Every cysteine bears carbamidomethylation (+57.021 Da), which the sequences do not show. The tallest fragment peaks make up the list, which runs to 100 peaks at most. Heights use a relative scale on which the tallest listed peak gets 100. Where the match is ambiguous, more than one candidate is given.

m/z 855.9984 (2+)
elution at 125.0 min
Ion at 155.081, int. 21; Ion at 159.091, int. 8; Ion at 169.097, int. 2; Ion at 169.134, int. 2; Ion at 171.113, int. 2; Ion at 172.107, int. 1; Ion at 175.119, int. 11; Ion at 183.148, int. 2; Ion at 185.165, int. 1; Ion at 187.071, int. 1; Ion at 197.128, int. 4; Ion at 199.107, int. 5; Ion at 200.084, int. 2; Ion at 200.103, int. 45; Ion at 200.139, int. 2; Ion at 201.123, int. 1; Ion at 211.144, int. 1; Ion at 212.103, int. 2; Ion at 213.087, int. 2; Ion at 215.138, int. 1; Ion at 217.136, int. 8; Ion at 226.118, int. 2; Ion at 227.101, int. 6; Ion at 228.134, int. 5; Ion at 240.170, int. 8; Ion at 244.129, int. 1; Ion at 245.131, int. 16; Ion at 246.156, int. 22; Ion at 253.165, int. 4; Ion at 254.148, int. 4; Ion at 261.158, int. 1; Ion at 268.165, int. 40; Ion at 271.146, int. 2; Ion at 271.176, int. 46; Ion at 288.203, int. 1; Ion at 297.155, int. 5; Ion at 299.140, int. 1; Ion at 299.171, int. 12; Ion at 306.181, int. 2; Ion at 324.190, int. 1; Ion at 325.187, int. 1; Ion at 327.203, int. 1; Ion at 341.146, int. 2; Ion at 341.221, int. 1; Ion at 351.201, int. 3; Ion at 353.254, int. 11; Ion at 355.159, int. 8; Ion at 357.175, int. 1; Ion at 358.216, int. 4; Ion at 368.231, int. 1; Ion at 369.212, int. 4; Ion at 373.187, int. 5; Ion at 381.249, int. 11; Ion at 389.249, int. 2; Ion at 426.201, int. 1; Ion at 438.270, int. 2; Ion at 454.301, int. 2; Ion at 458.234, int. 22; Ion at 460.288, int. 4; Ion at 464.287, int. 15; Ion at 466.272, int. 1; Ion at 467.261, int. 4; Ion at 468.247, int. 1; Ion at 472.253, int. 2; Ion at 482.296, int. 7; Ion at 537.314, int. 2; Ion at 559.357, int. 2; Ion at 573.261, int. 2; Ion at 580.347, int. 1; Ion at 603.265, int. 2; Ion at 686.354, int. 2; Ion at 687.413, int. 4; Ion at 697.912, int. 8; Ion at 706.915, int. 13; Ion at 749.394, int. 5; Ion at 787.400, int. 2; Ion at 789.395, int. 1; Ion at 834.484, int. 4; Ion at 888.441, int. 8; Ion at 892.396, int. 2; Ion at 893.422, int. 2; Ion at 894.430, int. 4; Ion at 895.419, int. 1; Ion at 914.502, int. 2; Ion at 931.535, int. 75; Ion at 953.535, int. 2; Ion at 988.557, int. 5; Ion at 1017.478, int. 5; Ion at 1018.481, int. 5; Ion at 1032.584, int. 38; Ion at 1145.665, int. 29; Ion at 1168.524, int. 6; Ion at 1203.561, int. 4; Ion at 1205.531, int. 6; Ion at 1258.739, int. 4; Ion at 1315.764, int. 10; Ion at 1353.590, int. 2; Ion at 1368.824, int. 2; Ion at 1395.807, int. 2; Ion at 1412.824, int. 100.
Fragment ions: y1 +R 175.119 | y2 +L 288.203 | y3 +T 389.249 | y4 +A 460.288 | y5 +V 559.357 | y6 +Q 687.413 | y7 +F 834.484 | y8 +P 931.535 | y8²⁺ 466.272 | y9 +T 1032.584 | y10 +L 1145.665 | y11 +L 1258.739 | y12 +G 1315.764 | y13 +P 1412.824 | y13²⁺ 706.915 | b3 +AAG 200.103 | b4 +V 299.171 | y2-NH3 271.176 | y8-NH3 914.502 | y13-NH3 1395.807 | y13-H2O²⁺ 697.912 | a3 172.107 | int PG 155.081 | int VP-CO 169.134 | int GL 171.113 | int VP 197.128 | int TP 199.107 | int QV-CO 200.139 | int LT 215.138 | int QV 228.134 | int GVP 254.148 | int PGL 268.165 | int AGVP 325.187 | int PFQ 373.187 | int PGLL 381.249 | int PFQV 472.253 | int PGLLT 482.296
Call: AAGVPGLLTPFQVATLR
Confidence in the match: very high
Elemental formula: C79H131N21O21 | Calculated monoisotopic mass: 1709.9828 Da | Bonds covered: 14 of 16 | Organism: Ruegeria pomeroyi | Neutral mass: 1709.982 Da
Probably co-isolated: YKGLGEMNPEQLWETTLDPDAR/3 at m/z 855.07, with y2 246.156 | y4 458.234 | y5 573.261 | y8 888.441 | b8 893.422 | y9 1017.478 | y10 1203.561

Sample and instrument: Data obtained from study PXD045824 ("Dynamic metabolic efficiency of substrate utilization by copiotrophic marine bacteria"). The study covers Alteromonas macleodii and Ruegeria pomeroyi DSS-3. Recorded for this sample: strain: DSS-3; material: cells; medium: acetate. enzyme=trypsin. Mass spectrometer used: Orbitrap Fusion.